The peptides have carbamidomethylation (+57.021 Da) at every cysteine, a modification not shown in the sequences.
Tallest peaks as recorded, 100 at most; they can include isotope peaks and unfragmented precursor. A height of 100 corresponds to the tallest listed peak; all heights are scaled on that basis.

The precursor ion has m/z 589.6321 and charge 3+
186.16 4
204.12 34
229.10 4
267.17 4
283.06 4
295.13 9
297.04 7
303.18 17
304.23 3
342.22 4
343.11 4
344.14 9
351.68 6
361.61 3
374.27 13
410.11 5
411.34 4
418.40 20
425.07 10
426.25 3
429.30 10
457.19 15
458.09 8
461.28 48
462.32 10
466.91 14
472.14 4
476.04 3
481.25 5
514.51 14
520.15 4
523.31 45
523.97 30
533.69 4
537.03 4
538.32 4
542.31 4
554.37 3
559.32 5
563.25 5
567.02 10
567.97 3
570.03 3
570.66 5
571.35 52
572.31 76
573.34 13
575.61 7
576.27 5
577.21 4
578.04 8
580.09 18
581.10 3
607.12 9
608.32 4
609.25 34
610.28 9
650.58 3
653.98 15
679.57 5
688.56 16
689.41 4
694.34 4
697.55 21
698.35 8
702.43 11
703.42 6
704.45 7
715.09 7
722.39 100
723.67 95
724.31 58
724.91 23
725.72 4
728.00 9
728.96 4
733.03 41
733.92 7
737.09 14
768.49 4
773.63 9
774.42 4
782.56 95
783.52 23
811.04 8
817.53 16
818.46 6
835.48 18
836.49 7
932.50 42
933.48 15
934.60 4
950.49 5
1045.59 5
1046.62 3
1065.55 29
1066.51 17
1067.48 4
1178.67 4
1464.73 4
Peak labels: 204.12: y2+ +GK, 303.18: y3+ +V, 374.27: y4+ +A, 461.28: y5+ +S, 702.43: y7+ +IQ, 817.53: y8+ +D, 932.50: y9+ +D, 1045.59: y10+ +L, 523.31: y10++, 580.09: y11++ +I, 679.57: y14++ +AGA, 737.09: y15++ +D, 295.13: b2+ +FF, 410.11: b3+ +D, 481.25: b4+ +A, 538.32: b5+ +G, 609.25: b6+ +A, 722.39: b7+ +I, 835.48: b8+ +L, 418.40: b8++, 950.49: b9+ +D, 1065.55: b10+ +D, 1178.67: b11+ +I, 653.98: b12++ +Q, 697.55: b13++ +S, 1464.73: b14+ +A, 733.03: b14++, 782.56: b15++ +V, 186.16: y2-H2O+, 572.31: y6-NH3+, 514.51: y10-H2O++, 728.00: y15-H2O++, 520.15: b5-H2O+, 704.45: b7-H2O+, 688.56: b13-H2O++, 773.63: b15-H2O++, 267.17: a2+, 694.34: a7+, 466.91: y9++ or b9-H2O++, 462.32: y5+ isotope, 573.34: y6-NH3+ isotope, 610.28: b6+ isotope, 703.42: y7+ isotope, 818.46: y8+ isotope, 836.49: b8+ isotope, 933.48: y9+ isotope, 1046.62: y10+ isotope, 1066.51: b10+ isotope
Peptide matches:
1) FFDAGAILDDIQSAVGK, very high, 99%
Modifications: none | Molecular formula: C80H123N19O26 | Bonds covered: 14 of 16 | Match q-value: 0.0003 | Species: Chlamydomonas reinhardtii

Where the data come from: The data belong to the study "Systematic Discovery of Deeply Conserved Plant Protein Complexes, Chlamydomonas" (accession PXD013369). The sample comes from Chlamydomonas reinhardtii. Co-fractionation mass spectrometry (CF-MS) of Chlamydomonas reinhardtii native protein extracts, used to find conserved plant protein complexes. Whole-organism extract of strain UTEX 90 was separated by size exclusion and by ion exchange chromatography. An attempted nuclear extract of the cell-wall-less strain UTEX 2337 was separated by size exclusion. Each fraction was analysed by LC-MS/MS. Sample conditions: run type: fraction series; strain: UTEX 2337 (cell wall-less); material: whole cells; extract: nuclear extract (CelLytic PN kit); method: size exclusion fractionation (BioSep-SEC-s4000), Orbitrap Fusion; fraction: 34. Protease used: trypsin. The fragment scans are low resolution (about ±0.5 m/z).